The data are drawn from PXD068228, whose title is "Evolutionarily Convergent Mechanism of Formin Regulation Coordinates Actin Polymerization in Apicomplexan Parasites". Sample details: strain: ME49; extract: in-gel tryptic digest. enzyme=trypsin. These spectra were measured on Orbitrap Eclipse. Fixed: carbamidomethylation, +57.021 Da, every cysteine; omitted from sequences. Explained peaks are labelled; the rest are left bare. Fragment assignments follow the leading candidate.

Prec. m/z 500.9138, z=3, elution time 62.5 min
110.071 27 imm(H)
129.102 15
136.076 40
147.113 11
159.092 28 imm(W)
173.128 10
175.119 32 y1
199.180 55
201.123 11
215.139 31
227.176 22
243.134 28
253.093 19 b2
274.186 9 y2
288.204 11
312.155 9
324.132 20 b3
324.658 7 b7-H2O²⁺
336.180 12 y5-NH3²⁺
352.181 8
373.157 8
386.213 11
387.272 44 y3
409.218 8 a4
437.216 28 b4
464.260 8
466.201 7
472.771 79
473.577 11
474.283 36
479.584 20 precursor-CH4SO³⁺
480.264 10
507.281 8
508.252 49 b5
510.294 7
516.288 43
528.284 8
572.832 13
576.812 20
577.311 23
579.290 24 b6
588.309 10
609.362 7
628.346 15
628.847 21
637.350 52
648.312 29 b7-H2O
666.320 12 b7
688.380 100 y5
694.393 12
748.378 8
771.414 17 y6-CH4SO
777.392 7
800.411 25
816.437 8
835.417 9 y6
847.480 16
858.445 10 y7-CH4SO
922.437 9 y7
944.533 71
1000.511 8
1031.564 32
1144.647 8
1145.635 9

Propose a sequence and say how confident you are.
  HDAIAASM(+15.99)WDLVR | secure, 99%
Apparently also in the isolation window: ILELSPGLRPYGGK (3+), giving 147.113: y1, 227.176: b2, 847.480: y8, 944.533: y9, 1031.564: y10, 1144.647: y11